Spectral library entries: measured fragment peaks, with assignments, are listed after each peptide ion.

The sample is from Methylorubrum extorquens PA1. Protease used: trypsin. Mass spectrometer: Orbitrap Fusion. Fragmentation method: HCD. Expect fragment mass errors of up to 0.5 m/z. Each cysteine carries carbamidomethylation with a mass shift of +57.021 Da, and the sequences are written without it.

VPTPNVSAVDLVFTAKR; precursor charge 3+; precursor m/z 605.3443
120.16 <20> "immonium F" / 127.12 <23> / 129.07 <22> / 168.98 <20> / 171.00 <30> / 199.32 <28> / 271.94 <20> / 311.44 <58> / 324.42 <25> / 385.08 <28>
407.44 <45> / 435.67 <41> / 468.80 <34> / 474.26 <28> "y(13)+++" / 475.43 <51> "y(8)++ or y(4)" / 476.32 <19> / 482.39 <19> / 506.33 <85> "y(14)+++" / 508.51 <29> / 509.69 <20>
530.98 <24> / 534.00 <28> / 548.31 <19> / 554.65 <50> / 562.23 <29> / 563.90 <24> / 564.97 <21> / 566.85 <20> / 572.61 <64> "y(16)+++" / 575.47 <51>
576.89 <26> / 583.65 <21> / 589.97 <28> / 593.40 <85> / 599.27 <100> "precursor-H2O+++" / 612.53 <29> / 622.34 <57> "y(5)" / 626.05 <77> / 641.10 <21> / 653.31 <19> "y(12)++"
697.98 <25> / 721.48 <39> "y(6)" / 744.39 <41> / 750.45 <22> / 759.15 <57> "y(14)++" / 759.89 <25> / 766.41 <36> "b(8)" / 780.15 <31> / 786.23 <20> / 801.35 <38>
809.64 <38> "y(15)++" / 814.67 <20> / 819.18 <27> / 820.80 <21> "b(16)++" / 833.92 <84> / 858.17 <39> "y(16)++" / 880.23 <19> / 949.60 <36> "y(8)" / 950.69 <24> "y(8) isotope" / 980.48 <52> "b(10)"
981.59 <24> "b(10) isotope" / 1005.46 <22> / 1028.55 <23> / 1048.68 <20> "y(9)"
Posterior probability: 99%

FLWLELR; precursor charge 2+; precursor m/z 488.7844
120.08 <91> / 127.19 <7> / 132.15 <10> / 133.35 <14> / 143.04 <9> / 159.11 <29> "immonium W" / 170.11 <9> / 175.13 <17> "y(1)" / 183.06 <10> / 199.41 <9>
233.18 <88> "a(2)" / 234.24 <8> / 251.26 <8> / 261.15 <22> "b(2)" / 272.10 <16> / 275.90 <9> / 288.18 <23> "y(2)" / 319.04 <7> / 326.71 <8> / 340.13 <10>
342.95 <15> / 343.88 <7> / 350.28 <25> / 352.89 <8> / 356.18 <7> / 365.39 <8> / 368.78 <7> / 371.10 <7> / 375.02 <7> / 381.25 <7>
382.18 <7> / 402.30 <9> / 411.88 <9> / 417.14 <22> "y(3)" / 418.76 <8> / 425.48 <7> / 429.14 <7> "b(3)-H2O" / 430.17 <7> / 435.31 <9> / 437.62 <23>
445.66 <17> / 447.33 <9> "b(3)" / 453.18 <8> / 456.16 <8> / 470.54 <11> / 471.31 <8> / 477.22 <14> / 478.29 <8> / 479.53 <26> / 480.15 <33> "precursor-H2O++"
480.81 <12> / 530.41 <37> "y(4)" / 531.48 <8> "y(4) isotope" / 532.45 <9> / 547.59 <10> / 549.88 <16> / 600.55 <7> / 601.99 <7> / 619.54 <12> / 632.38 <9>
647.31 <7> / 682.26 <7> / 716.50 <100> "y(5)" / 717.56 <21> "y(5) isotope"
Posterior probability: 95%

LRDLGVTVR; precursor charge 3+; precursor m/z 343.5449
120.24 <14> / 129.13 <21> / 136.22 <9> / 143.11 <18> / 156.26 <7> / 157.11 <13> "y(1)-H2O" / 158.09 <9> / 160.09 <5> / 173.14 <27> / 175.12 <56> "y(1)"
176.22 <6> / 197.22 <6> / 201.11 <13> / 206.51 <10> / 207.27 <10> / 212.10 <6> / 219.92 <5> / 235.83 <20> / 249.24 <11> / 253.20 <11> "b(2)-NH3"
254.14 <5> / 257.25 <6> / 264.09 <6> / 270.19 <5> "b(2)" / 272.14 <7> / 274.06 <29> "y(2)" / 291.46 <14> / 292.29 <9> / 296.19 <6> / 300.22 <6>
302.03 <5> / 303.13 <6> / 313.32 <18> / 314.16 <5> / 319.15 <11> / 324.97 <10> / 331.22 <13> / 334.29 <87> / 335.32 <10> / 357.18 <11> "a(3) or y(3)-H2O"
358.09 <5> / 368.20 <6> "b(3)-NH3" / 373.59 <6> / 375.23 <100> "y(3)" / 376.20 <22> "y(3) isotope" / 380.19 <6> "y(7)++" / 385.18 <46> "b(3)" / 386.17 <10> "b(3) isotope" / 397.32 <5> / 442.16 <5>
470.28 <22> / 474.39 <14> "y(4)" / 495.28 <7> / 498.34 <12> "b(4)" / 527.40 <18> / 528.42 <9> / 531.40 <8> "y(5)" / 532.34 <5> / 538.30 <5> "b(5)-NH3" / 555.33 <74> "b(5)"
556.36 <41> / 626.49 <8> / 627.56 <5> / 654.41 <5> "b(6)"
Posterior probability: 99%